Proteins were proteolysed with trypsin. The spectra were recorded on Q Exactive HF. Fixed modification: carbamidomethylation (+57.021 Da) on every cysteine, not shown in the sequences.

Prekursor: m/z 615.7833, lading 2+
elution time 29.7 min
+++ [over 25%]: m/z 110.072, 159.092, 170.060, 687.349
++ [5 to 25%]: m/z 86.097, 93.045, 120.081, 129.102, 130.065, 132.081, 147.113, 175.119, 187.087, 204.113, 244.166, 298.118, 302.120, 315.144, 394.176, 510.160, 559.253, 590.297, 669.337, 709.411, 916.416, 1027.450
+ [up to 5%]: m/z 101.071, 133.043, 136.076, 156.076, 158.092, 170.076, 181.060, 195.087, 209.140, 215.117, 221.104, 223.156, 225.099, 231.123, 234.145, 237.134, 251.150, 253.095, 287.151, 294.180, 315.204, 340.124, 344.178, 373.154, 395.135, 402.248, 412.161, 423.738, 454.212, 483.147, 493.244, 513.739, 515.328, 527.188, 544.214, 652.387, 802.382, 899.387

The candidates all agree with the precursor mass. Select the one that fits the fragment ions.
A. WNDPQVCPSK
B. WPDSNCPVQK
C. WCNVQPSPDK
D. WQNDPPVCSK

Final answer: D, WQNDPPVCSK.

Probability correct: 99%
Peak identities: 687.349 y6 | 159.092 imm. W | 298.118 b2-NH3 | 394.176 y3 | 129.102 y1-H2O | 590.297 y5 | 315.144 b2 | 916.416 y8 | 1027.450 y9-NH3 | 669.337 y6-H2O | 147.113 y1 | 234.145 y2 | 344.178 y6++ | 527.188 b4-NH3 | 101.071 imm. Q | 294.180 int PPV | 133.043 imm. C(cam) | 513.739 y9-H2O++ | 802.382 y7 | 454.212 int PPVC | 287.151 a2 | 493.244 y4 | 899.387 y8-NH3 | 412.161 b3-NH3 | 544.214 b4